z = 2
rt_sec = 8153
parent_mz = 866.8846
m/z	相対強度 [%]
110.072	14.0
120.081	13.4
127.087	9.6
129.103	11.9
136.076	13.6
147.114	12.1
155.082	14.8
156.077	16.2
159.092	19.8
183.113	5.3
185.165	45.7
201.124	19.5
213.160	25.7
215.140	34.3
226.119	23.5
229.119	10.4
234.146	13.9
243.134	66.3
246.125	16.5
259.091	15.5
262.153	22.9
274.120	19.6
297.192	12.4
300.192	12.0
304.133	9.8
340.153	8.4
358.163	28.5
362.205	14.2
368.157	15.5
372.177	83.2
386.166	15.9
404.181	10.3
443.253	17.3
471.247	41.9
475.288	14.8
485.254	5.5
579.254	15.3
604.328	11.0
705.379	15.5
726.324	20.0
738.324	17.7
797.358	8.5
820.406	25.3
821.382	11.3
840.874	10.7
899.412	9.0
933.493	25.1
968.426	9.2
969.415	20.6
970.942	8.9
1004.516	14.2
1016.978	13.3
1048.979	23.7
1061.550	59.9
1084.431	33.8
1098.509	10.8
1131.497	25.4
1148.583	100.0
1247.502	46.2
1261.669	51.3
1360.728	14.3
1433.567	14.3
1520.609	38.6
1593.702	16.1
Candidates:
#1 LVSWYDNEFGYSN[Ammonia-loss]R 70%
#2 something else 30%
Observed mass: 1731.755 Da
Assignments: 120.08 = imm. F, 136.08 = imm. Y, 159.09 = imm. W, 185.17 = a2+, 213.16 = b2+, 300.19 = b3+, 579.25 = y5+, 726.32 = y6+, 969.42 = y8+, 1084.43 = y9+, 1247.50 = y10+, 1433.57 = y11+, 1520.61 = y12+

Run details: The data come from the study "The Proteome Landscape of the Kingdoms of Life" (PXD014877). The sample: organism: Gallus gallus; fraction: high-pH fraction 7. The proteins were cleaved with trypsin. These are HCD spectra acquired on Q Exactive.